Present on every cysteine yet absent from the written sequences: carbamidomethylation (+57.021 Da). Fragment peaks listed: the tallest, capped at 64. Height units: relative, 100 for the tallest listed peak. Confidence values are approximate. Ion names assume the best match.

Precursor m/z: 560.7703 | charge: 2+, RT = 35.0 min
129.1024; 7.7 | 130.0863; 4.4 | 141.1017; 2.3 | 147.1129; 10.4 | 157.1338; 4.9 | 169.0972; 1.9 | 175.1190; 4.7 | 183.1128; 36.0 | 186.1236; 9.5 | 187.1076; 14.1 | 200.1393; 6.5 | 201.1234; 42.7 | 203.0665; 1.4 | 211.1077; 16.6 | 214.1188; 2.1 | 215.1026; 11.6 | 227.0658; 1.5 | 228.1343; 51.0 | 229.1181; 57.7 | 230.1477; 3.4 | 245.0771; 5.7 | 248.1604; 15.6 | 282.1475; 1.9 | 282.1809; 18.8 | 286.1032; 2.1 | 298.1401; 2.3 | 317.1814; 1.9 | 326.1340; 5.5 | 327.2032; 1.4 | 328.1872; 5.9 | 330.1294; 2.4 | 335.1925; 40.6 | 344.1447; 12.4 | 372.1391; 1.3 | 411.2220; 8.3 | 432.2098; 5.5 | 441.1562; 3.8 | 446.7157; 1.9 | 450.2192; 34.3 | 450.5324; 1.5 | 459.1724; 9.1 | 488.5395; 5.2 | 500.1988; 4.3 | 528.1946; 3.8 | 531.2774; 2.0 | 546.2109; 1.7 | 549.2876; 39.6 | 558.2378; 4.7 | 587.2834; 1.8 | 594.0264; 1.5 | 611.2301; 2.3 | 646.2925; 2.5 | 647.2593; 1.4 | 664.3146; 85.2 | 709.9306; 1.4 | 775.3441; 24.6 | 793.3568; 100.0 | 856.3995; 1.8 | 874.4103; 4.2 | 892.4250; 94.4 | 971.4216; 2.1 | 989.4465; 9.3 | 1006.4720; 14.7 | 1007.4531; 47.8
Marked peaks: 147.11 -> y1 | 248.16 -> y2 | 335.19 -> y3 | 450.22 -> y4 | 549.29 -> y5 | 664.31 -> y6 | 793.36 -> y7 | 892.43 -> y8 | 446.72 -> y8++ | 1007.45 -> y9 | 229.12 -> b2 | 328.19 -> b3 | 129.10 -> y1-H2O | 130.09 -> y1-NH3 | 230.15 -> y2-H2O | 317.18 -> y3-H2O | 432.21 -> y4-H2O | 531.28 -> y5-H2O | 775.34 -> y7-H2O | 874.41 -> y8-H2O | 989.45 -> y9-H2O | 211.11 -> b2-H2O | 201.12 -> a2 | 187.11 -> internal N[Deamidated]V-CO | 203.07 -> internal DS | 215.10 -> internal N[Deamidated]V | 227.07 -> internal ED-H2O | 245.08 -> internal ED | 326.13 -> internal N[Deamidated]VE-H2O | 330.13 -> internal DVD | 344.14 -> internal N[Deamidated]VE | 459.17 -> internal N[Deamidated]VED
Top hit: LN[Deamidated]VEDVDSTK
Probability correct: 0.95
Also possible: none in contention
Modifications: deamidation on N2; Monoisotopic mass: 1119.5295 Da; Matched intensity: 77%; Cleavages seen: 9 of 9; Source protein: Secretogranin-3 (SCG3, Q8WXD2); Position in protein: 103-112; Neutral mass: 1119.526 Da; Residues the ladder does not order: none

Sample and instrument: The sample derives from Homo sapiens. The protein sample was treated with trypsin for digestion. MS/MS fragmentation: HCD.